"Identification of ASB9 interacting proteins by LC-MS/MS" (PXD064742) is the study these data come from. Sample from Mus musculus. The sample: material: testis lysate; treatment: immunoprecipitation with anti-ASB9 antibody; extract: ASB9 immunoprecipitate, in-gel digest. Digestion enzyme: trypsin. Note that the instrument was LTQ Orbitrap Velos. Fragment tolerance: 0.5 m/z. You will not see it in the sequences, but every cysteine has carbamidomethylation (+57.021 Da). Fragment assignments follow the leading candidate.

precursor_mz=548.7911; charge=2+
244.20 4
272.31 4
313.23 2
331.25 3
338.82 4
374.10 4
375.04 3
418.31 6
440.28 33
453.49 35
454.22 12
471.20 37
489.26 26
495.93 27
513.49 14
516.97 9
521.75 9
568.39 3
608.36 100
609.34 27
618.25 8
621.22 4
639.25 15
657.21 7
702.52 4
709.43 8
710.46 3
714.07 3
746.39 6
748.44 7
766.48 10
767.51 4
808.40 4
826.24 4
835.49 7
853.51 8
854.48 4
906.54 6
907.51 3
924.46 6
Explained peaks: 244.20 -> b3, 313.23 -> b4-H2O, 331.25 -> b4, 440.28 -> y4, 471.20 -> b6-H2O, 489.26 -> b6, 568.39 -> b7-H2O, 608.36 -> y6, 609.34 -> y6 isotope, 639.25 -> b8-H2O, 657.21 -> b8, 709.43 -> y7, 710.46 -> y7 isotope, 748.44 -> y8-H2O, 766.48 -> y8, 767.51 -> y8 isotope, 835.49 -> y9-H2O, 853.51 -> y9, 854.48 -> y9 isotope, 906.54 -> y10-H2O, 924.46 -> y10
Proposed peptide: TAASGTPAPPAR (confidence 99%)
Modified residues: none
Theoretical neutral mass: 1095.5673 Da
Matched intensity: 66%
Cleavages seen: 6 of 11
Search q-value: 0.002
Protein: Y-box-binding protein 2 (Ybx2, Q9Z2C8)
Protein positions: 73-84
Taxon: Mus musculus
Measured neutral mass: 1095.568 Da
Cleavage: one end was not made by the enzyme
Residues the ladder does not order: T1-A2, P7-A8, P9-R12